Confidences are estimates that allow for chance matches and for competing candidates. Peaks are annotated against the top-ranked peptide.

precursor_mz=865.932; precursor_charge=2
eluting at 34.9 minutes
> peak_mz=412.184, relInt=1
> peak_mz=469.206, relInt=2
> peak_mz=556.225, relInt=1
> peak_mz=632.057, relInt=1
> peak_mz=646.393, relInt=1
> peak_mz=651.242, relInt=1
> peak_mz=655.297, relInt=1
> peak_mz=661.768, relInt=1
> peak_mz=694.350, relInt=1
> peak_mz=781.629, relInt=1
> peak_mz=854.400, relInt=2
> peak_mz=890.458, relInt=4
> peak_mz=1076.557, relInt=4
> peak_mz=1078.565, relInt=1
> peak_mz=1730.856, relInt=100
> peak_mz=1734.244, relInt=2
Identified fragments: y6 646.39 | y8 +DE 890.46 | y10 +SV 1076.56 | b5 469.21 | b7 +SV 655.30 | prec 1730.86
Sequences that fit:
- PAADNSVSVDEVTVTAR | fairly high, 90%
Modified residues: none
Chemical formula: C71H119N21O29
Intensity explained: 90%
Bond coverage: 4 of 16

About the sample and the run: Organism: Caulobacter vibrioides NA1000. Conditions of this sample: strain: NA1000; material: whole cells. The protease used was trypsin. Spectra were acquired on timsTOF Pro.